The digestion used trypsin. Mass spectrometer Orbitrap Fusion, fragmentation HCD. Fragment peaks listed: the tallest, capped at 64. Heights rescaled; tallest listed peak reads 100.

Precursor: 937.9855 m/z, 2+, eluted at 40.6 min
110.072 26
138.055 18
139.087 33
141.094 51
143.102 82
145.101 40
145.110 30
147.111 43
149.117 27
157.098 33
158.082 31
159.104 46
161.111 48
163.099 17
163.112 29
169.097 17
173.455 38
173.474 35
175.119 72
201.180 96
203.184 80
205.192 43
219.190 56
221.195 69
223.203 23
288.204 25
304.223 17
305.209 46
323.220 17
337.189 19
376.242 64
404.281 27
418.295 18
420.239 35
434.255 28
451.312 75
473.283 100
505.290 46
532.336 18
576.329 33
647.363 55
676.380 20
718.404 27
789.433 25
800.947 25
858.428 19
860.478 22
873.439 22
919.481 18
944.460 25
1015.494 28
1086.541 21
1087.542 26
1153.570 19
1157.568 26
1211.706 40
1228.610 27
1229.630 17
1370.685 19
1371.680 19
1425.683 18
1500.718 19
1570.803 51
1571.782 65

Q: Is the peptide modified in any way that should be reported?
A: Yes. Modification list: an iTRAQ 8-plex tag on the N-terminus.

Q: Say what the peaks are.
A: 175.119 = y1 | 473.283 = y4 | 505.290 = b2 | 576.329 = b3 | 647.363 = b4 | 718.404 = b5 | 789.433 = b6 | 860.478 = b7 | 944.460 = y11 | 1015.494 = y12 | 1086.541 = y13 | 1087.542 = y13 M+1 | 1157.568 = y14 | 1228.610 = y15 | 1370.685 = y17 | 1371.680 = y17 M+1

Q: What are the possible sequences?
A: (itraq8)-AEAAAAAAAGGGGGDGLQR
Match confidence: 98%